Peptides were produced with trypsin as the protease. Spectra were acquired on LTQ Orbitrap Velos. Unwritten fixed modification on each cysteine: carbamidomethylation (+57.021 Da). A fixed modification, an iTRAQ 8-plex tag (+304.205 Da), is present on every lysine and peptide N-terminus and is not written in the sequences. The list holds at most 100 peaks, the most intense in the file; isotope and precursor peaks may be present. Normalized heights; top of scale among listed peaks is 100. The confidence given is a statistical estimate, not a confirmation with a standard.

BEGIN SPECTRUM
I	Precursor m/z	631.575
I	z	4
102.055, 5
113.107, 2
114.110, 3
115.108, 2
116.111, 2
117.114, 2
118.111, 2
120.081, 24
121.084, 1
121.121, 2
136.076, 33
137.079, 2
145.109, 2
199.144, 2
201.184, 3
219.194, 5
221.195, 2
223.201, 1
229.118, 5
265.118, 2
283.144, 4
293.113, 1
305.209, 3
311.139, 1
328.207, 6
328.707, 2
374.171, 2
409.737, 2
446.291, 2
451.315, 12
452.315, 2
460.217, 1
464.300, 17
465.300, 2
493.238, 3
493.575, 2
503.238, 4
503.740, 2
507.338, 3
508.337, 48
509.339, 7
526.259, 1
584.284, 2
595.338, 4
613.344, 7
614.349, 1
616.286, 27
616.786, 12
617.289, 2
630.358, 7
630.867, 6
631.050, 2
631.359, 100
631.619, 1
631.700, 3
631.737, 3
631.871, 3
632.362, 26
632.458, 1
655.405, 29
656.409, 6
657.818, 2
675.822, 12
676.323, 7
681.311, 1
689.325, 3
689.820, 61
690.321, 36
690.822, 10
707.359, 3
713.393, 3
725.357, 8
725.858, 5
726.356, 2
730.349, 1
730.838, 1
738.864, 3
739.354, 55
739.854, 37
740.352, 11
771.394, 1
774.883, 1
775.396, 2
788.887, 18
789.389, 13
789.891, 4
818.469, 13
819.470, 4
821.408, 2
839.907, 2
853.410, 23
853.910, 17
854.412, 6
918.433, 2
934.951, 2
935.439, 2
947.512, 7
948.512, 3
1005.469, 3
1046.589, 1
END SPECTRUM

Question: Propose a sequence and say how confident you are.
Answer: NSHQM(ox)SPEFVVEYFGK
Match probability: 99%

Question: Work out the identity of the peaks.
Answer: 102.055: immonium E | 113.107: tag reporter | 114.110: tag reporter | 115.108: tag reporter | 116.111: tag reporter | 117.114: tag reporter | 118.111: tag reporter | 121.121: tag reporter | 136.076: immonium Y | 137.079: immonium Y iso1 | 199.144: VV internal | 229.118: VE internal | 265.118: EY-CO internal | 283.144: YF-CO internal | 293.113: EY internal | 305.209: cleaved tag | 311.139: YF internal | 328.207: y3++ | 328.707: y3++ iso1 | 374.171: PEF internal | 409.737: y4++ | 451.315: y1+ | 452.315: y1+ iso1 | 503.238: b6++ | 503.740: b6++ iso1 | 508.337: y2+ | 509.339: y2+ iso1 | 616.286: b8++ | 616.786: b8++ iso1 | 617.289: b8++ iso2 | 655.405: y3+ | 656.409: y3+ iso1 | 681.311: b9-NH3++ | 689.820: b9++ | 690.321: b9++ iso1 | 690.822: b9++ iso2 | 730.349: b10-H2O++ | 730.838: b10-NH3++ | 739.354: b10++ | 739.854: b10++ iso1 | 740.352: b10++ iso2 | 788.887: b11++ | 789.389: b11++ iso1 | 789.891: b11++ iso2 | 818.469: y4+ | 819.470: y4+ iso1 | 853.410: b12++ | 853.910: b12++ iso1 | 854.412: b12++ iso2 | 918.433: b5+ | 947.512: y5+ | 948.512: y5+ iso1 | 1005.469: b6+ | 1046.589: y6+

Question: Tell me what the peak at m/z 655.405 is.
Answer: m/z 655.405 is due to y3+, that is, the last 3 residues (FGK), charge 1+.

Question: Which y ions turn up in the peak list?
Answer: y1, y2, y3, y4, y5 and y6.

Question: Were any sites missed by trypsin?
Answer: No missed sites.